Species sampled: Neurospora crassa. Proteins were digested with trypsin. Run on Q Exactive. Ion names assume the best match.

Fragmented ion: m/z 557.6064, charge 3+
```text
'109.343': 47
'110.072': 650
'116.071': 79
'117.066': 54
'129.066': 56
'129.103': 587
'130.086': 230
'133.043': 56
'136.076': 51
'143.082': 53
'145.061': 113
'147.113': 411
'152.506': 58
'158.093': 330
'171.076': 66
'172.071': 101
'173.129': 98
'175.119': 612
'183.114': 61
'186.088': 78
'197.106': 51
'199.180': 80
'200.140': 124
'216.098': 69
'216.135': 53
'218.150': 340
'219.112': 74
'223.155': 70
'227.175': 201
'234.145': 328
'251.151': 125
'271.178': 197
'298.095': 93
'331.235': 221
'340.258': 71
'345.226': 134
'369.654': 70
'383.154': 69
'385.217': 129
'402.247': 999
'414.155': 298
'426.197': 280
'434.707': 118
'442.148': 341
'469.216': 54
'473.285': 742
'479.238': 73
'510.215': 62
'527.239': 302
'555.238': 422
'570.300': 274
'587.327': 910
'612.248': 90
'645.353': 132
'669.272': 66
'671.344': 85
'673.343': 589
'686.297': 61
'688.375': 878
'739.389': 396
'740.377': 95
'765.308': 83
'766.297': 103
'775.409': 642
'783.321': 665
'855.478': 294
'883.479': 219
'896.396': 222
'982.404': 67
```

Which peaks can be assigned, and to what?
110.07 is imm H; 117.07 is a2; 129.07 is internal AG; 133.04 is imm C(cam); 145.06 is b2; 158.09 is y1-NH3; 172.07 is internal GN; 175.12 is y1; 186.09 is internal NA; 216.10 is internal TN; 223.16 is internal HI-CO; 251.15 is internal HI; 271.18 is y2-NH3; 298.10 is internal C(+57.02)H; 345.23 is y3; 383.15 is b8-H2O^2; 385.22 is y4-NH3; 402.25 is y4; 414.16 is a4; 442.15 is b4; 473.29 is y5; 527.24 is a5; 555.24 is b5; 570.30 is y6-NH3; 587.33 is y6; 612.25 is b6; 669.27 is b7; 671.34 is y7-NH3; 688.38 is y7; 765.31 is b8-H2O; 766.30 is b8-NH3; 775.41 is y8; 783.32 is b8; 896.40 is b9

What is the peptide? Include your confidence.
GSC(+57.02)HIGGNLSTNAGGLR [very high]

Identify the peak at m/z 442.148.
What appears at m/z 442.148 is b4, namely the first 4 residues (GSCH), charge 1+.

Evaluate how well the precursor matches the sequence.
We calculate m/z 557.6058, so the error is +1.1 ppm.